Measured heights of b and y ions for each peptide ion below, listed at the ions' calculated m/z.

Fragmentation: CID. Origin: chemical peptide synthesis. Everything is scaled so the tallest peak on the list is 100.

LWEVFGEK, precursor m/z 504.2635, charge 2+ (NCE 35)
[147.113, 1%] (y1)
[240.626, 1%] (y4 2+)
[276.155, 1%] (y2)
[290.160, 1%] (y5 2+)
[300.171, 36%] (b2)
[333.177, 4%] (y3)
[354.682, 1%] (y6 2+)
[429.213, 10%] (b3)
[447.721, 4%] (y7 2+)
[480.245, 8%] (y4)
[528.282, 3%] (b4)
[579.314, 17%] (y5)
[675.350, 2%] (b5)
[708.356, 100%] (y6)
[732.372, 1%] (b6)
[861.414, 2%] (b7)
[894.436, 8%] (y7)

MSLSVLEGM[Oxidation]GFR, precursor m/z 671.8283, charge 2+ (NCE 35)
[219.080, 1%] (b2)
[322.187, 5%] (y2)
[332.164, 2%] (b3)
[379.209, 14%] (y3)
[413.200, 2%] (y7 2+)
[419.196, 5%] (b4)
[462.734, 2%] (y8 2+)
[506.250, 1%] (y9 2+)
[518.264, 11%] (b5)
[526.244, 9%] (y4)
[562.792, 18%] (y10 2+)
[583.266, 65%] (y5)
[606.308, 5%] (y11 2+)
[631.348, 11%] (b6)
[712.308, 57%] (y6)
[760.391, 12%] (b7)
[817.412, 3%] (b8)
[825.392, 100%] (y7)
[924.461, 19%] (y8)
[964.448, 6%] (b9)
[1011.493, 25%] (y9)
[1021.469, 4%] (b10)
[1124.577, 4%] (y10)
[1168.538, 9%] (b11)
[1211.609, 2%] (y11)

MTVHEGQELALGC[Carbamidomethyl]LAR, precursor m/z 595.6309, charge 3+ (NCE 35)
[175.119, 2%] (y1)
[233.095, 1%] (b2)
[235.115, 1%] (b4 2+)
[246.156, 8%] (y2)
[260.139, 2%] (y4 2+)
[288.650, 1%] (y5 2+)
[299.636, 1%] (b5 2+)
[328.147, 1%] (b6 2+)
[332.164, 1%] (b3)
[345.192, 9%] (y6 2+)
[359.240, 13%] (y3)
[380.710, 4%] (y7 2+)
[392.176, 1%] (b7 2+)
[437.252, 3%] (y8 2+)
[456.698, 5%] (b8 2+)
[469.223, 2%] (b4)
[513.240, 27%] (b9 2+)
[519.271, 33%] (y4)
[548.758, 76%] (b10 2+)
[565.803, 4%] (y10 2+)
[576.292, 100%] (y5)
[605.300, 24%] (b11 2+)
[633.811, 38%] (b12 2+)
[689.376, 41%] (y6)
[713.826, 31%] (b13 2+)
[727.364, 1%] (y13 2+)
[760.413, 22%] (y7)
[776.899, 4%] (y14 2+)
[783.345, 11%] (b7)
[805.887, 33%] (b15 2+)
[827.422, 1%] (y15 2+)
[873.497, 2%] (y8)
[912.388, 4%] (b8)
[1002.540, 1%] (y9)
[1025.472, 4%] (b9)
[1096.509, 12%] (b10)
[1130.599, 1%] (y10)
[1209.593, 1%] (b11)
[1266.615, 1%] (b12)
[1316.663, 1%] (y12)
[1453.722, 1%] (y13)

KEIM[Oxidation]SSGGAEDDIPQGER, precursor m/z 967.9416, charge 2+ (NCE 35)
[304.162, 1%] (y2)
[361.183, 4%] (y3)
[371.229, 3%] (b3)
[439.208, 1%] (b9 2+)
[489.242, 3%] (y4)
[518.264, 2%] (b4)
[561.243, 1%] (b11 2+)
[565.260, 1%] (y10 2+)
[586.294, 100%] (y5)
[605.296, 2%] (b5)
[622.281, 1%] (y12 2+)
[675.298, 1%] (b13 2+)
[692.328, 3%] (b6)
[699.378, 93%] (y6)
[709.313, 1%] (y14 2+)
[723.824, 1%] (b14 2+)
[749.350, 2%] (b7)
[782.831, 1%] (y15 2+)
[806.371, 2%] (b8)
[814.405, 38%] (y7)
[816.365, 1%] (b16 2+)
[839.373, 3%] (y16 2+)
[877.408, 5%] (b9)
[903.894, 3%] (y17 2+)
[929.432, 16%] (y8)
[1006.451, 6%] (b10)
[1058.475, 17%] (y9)
[1121.478, 21%] (b11)
[1129.512, 8%] (y10)
[1186.533, 13%] (y11)
[1236.505, 49%] (b12)
[1243.555, 24%] (y12)
[1330.587, 16%] (y13)
[1349.589, 37%] (b13)
[1417.619, 22%] (y14)
[1446.642, 1%] (b14)
[1564.654, 7%] (y15)
[1574.700, 2%] (b15)
[1631.722, 1%] (b16)
[1677.738, 3%] (y16)
[1760.764, 3%] (b17)
[1806.781, 2%] (y17)

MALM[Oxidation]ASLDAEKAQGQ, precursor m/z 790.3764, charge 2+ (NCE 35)
[316.169, 4%] (b3)
[332.156, 11%] (y3)
[366.188, 1%] (y7 2+)
[403.194, 9%] (y4)
[463.204, 4%] (b4)
[480.243, 8%] (y9 2+)
[523.759, 2%] (y10 2+)
[531.289, 19%] (y5)
[534.241, 10%] (b5)
[559.278, 3%] (y11 2+)
[589.283, 4%] (b11 2+)
[621.273, 8%] (b6)
[624.802, 9%] (b12 2+)
[632.796, 14%] (y12 2+)
[660.331, 21%] (y6)
[688.831, 43%] (b13 2+)
[689.338, 34%] (y13 2+)
[717.342, 100%] (b14 2+)
[724.856, 11%] (y14 2+)
[731.368, 25%] (y7)
[734.358, 55%] (b7)
[846.395, 28%] (y8)
[849.384, 18%] (b8)
[920.422, 13%] (b9)
[959.479, 15%] (y9)
[1046.511, 19%] (y10)
[1049.464, 24%] (b10)
[1117.548, 13%] (y11)
[1177.559, 12%] (b11)
[1248.596, 25%] (b12)
[1264.584, 7%] (y12)
[1376.655, 29%] (b13)
[1377.668, 11%] (y13)
[1433.676, 18%] (b14)
[1448.705, 1%] (y14)

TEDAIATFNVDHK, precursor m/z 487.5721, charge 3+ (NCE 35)
[142.589, 1%] (y2 2+)
[147.113, 1%] (y1)
[200.103, 1%] (y3 2+)
[231.098, 9%] (b2)
[249.637, 1%] (y4 2+)
[284.172, 1%] (y2)
[306.659, 1%] (y5 2+)
[346.124, 2%] (b3)
[380.193, 1%] (y6 2+)
[399.199, 2%] (y3)
[417.162, 1%] (b4)
[430.717, 2%] (y7 2+)
[466.235, 6%] (y8 2+)
[498.267, 1%] (y4)
[522.777, 5%] (y9 2+)
[530.246, 1%] (b5)
[558.296, 8%] (y10 2+)
[601.283, 1%] (b6)
[612.310, 2%] (y5)
[615.809, 100%] (y11 2+)
[657.802, 1%] (b12 2+)
[680.331, 9%] (y12 2+)
[702.330, 1%] (b7)
[759.378, 2%] (y6)
[849.399, 1%] (b8)
[860.426, 2%] (y7)
[931.463, 2%] (y8)
[963.442, 1%] (b9)
[1044.547, 1%] (y9)
[1115.584, 1%] (y10)
[1177.537, 1%] (b11)

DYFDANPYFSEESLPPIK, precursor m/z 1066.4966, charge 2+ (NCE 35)
[357.250, 3%] (y3)
[426.166, 3%] (b3)
[454.302, 85%] (y4)
[500.271, 1%] (y9 2+)
[541.193, 2%] (b4)
[567.386, 3%] (y5)
[612.230, 9%] (b5)
[654.419, 5%] (y6)
[655.337, 1%] (y11 2+)
[703.864, 1%] (y12 2+)
[726.273, 16%] (b6)
[760.885, 2%] (y13 2+)
[783.461, 5%] (y7)
[796.404, 1%] (y14 2+)
[823.326, 2%] (b7)
[853.917, 1%] (y15 2+)
[912.504, 9%] (y8)
[986.389, 7%] (b8)
[999.536, 33%] (y9)
[1133.457, 15%] (b9)
[1146.604, 12%] (y10)
[1220.490, 3%] (b10)
[1309.667, 5%] (y11)
[1349.532, 2%] (b11)
[1406.720, 100%] (y12)
[1478.575, 5%] (b12)
[1520.763, 22%] (y13)
[1565.607, 3%] (b13)
[1591.800, 4%] (y14)
[1678.691, 85%] (b14)
[1706.827, 3%] (y15)
[1775.744, 1%] (b15)
[1985.880, 5%] (b17)

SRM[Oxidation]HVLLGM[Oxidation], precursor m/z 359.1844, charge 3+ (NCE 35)
[122.574, 1%] (b2 2+)
[166.053, 8%] (y1)
[196.092, 1%] (b3 2+)
[223.075, 3%] (y2)
[244.140, 1%] (b2)
[264.621, 2%] (b4 2+)
[314.155, 4%] (b5 2+)
[336.159, 1%] (y3)
[343.189, 1%] (y6 2+)
[370.697, 5%] (b6 2+)
[391.176, 1%] (b3)
[427.239, 17%] (b7 2+)
[449.243, 1%] (y4)
[455.750, 100%] (b8 2+)
[494.757, 1%] (y8 2+)
[528.235, 1%] (b4)
[548.311, 1%] (y5)
[627.303, 1%] (b5)
[685.370, 1%] (y6)
[740.387, 1%] (b6)

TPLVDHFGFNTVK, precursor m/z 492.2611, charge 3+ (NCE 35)
[147.113, 1%] (y1)
[199.108, 8%] (b2)
[246.181, 6%] (y2)
[304.674, 1%] (y5 2+)
[312.192, 4%] (b3)
[332.177, 7%] (b6 2+)
[333.184, 1%] (y6 2+)
[347.229, 1%] (y3)
[405.711, 6%] (b7 2+)
[406.719, 21%] (y7 2+)
[411.260, 2%] (b4)
[461.272, 2%] (y4)
[475.248, 8%] (y8 2+)
[526.287, 2%] (b5)
[532.762, 9%] (y9 2+)
[564.777, 1%] (b10 2+)
[582.296, 21%] (y10 2+)
[608.340, 3%] (y5)
[615.301, 4%] (b11 2+)
[638.838, 100%] (y11 2+)
[663.346, 9%] (b6)
[665.362, 18%] (y6)
[687.364, 32%] (y12 2+)
[810.414, 1%] (b7)
[812.430, 6%] (y7)
[867.436, 1%] (b8)
[949.489, 1%] (y8)
[1014.504, 1%] (b9)
[1064.516, 1%] (y9)
[1128.547, 1%] (b10)
[1163.584, 1%] (y10)
[1229.595, 1%] (b11)

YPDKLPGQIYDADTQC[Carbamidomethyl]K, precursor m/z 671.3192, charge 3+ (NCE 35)
[218.105, 1%] (y3 2+)
[252.626, 1%] (b4 2+)
[261.123, 3%] (b2)
[307.143, 6%] (y2)
[361.661, 2%] (y6 2+)
[376.150, 3%] (b3)
[386.205, 1%] (b7 2+)
[419.174, 5%] (y7 2+)
[435.202, 5%] (y3)
[450.235, 18%] (b8 2+)
[500.706, 32%] (y8 2+)
[504.245, 8%] (b4)
[506.777, 54%] (b9 2+)
[536.250, 26%] (y4)
[557.248, 17%] (y9 2+)
[588.308, 37%] (b10 2+)
[617.329, 89%] (b5)
[621.277, 5%] (y10 2+)
[645.822, 61%] (b11 2+)
[649.788, 23%] (y11 2+)
[651.277, 42%] (y5)
[681.340, 7%] (b12 2+)
[698.314, 34%] (y12 2+)
[714.382, 2%] (b6)
[722.314, 47%] (y6)
[738.854, 23%] (b13 2+)
[754.856, 9%] (y13 2+)
[771.404, 6%] (b7)
[818.904, 10%] (y14 2+)
[837.341, 93%] (y7)
[853.407, 11%] (b15 2+)
[876.417, 51%] (y15 2+)
[899.462, 33%] (b8)
[924.943, 57%] (y16 2+)
[933.422, 12%] (b16 2+)
[1000.404, 100%] (y8)
[1012.546, 32%] (b9)
[1113.488, 12%] (y9)
[1175.609, 2%] (b10)
[1290.636, 1%] (b11)
[1298.568, 1%] (y11)
[1395.621, 1%] (y12)
[1508.705, 1%] (y13)

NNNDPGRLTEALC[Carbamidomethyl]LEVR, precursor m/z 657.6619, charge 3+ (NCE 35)
[202.119, 1%] (y3 2+)
[229.093, 7%] (b2)
[274.187, 16%] (y2)
[338.676, 6%] (y5 2+)
[343.136, 4%] (b3)
[395.218, 10%] (y6 2+)
[403.230, 21%] (y3)
[430.737, 4%] (y7 2+)
[441.215, 13%] (b8 2+)
[458.163, 20%] (b4)
[491.739, 19%] (b9 2+)
[495.258, 4%] (y8 2+)
[516.314, 34%] (y4)
[555.216, 4%] (b5)
[556.260, 28%] (b10 2+)
[591.779, 86%] (b11 2+)
[602.324, 8%] (y10 2+)
[676.345, 83%] (y5)
[680.374, 4%] (y11 2+)
[728.336, 37%] (b13 2+)
[757.411, 100%] (y13 2+)
[768.338, 9%] (b7)
[784.878, 14%] (b14 2+)
[789.429, 34%] (y6)
[814.925, 43%] (y14 2+)
[849.399, 32%] (b15 2+)
[860.466, 29%] (y7)
[871.946, 51%] (y15 2+)
[881.422, 3%] (b8)
[898.933, 24%] (b16 2+)
[928.968, 6%] (y16 2+)
[982.470, 5%] (b9)
[989.508, 19%] (y8)
[1090.556, 4%] (y9)
[1111.513, 3%] (b10)
[1182.550, 7%] (b11)
[1203.640, 1%] (y10)
[1295.634, 4%] (b12)
[1359.741, 1%] (y11)

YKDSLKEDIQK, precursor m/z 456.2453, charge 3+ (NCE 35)
[147.113, 7%] (y1)
[204.100, 1%] (b3 2+)
[252.145, 1%] (y4 2+)
[275.171, 9%] (y2)
[292.166, 15%] (b2)
[304.158, 1%] (b5 2+)
[316.666, 2%] (y5 2+)
[368.205, 5%] (b6 2+)
[380.714, 12%] (y6 2+)
[388.255, 26%] (y3)
[407.193, 19%] (b3)
[432.727, 5%] (b7 2+)
[437.256, 6%] (y7 2+)
[480.772, 34%] (y8 2+)
[490.240, 19%] (b8 2+)
[494.225, 2%] (b4)
[503.282, 15%] (y4)
[538.285, 100%] (y9 2+)
[546.782, 7%] (b9 2+)
[602.333, 46%] (y10 2+)
[607.309, 17%] (b5)
[610.812, 20%] (b10 2+)
[632.325, 40%] (y5)
[735.404, 6%] (b6)
[760.420, 8%] (y6)
[864.446, 1%] (b7)
[873.504, 1%] (y7)
[960.536, 1%] (y8)
[979.473, 1%] (b8)
[1075.563, 1%] (y9)
[1092.557, 2%] (b9)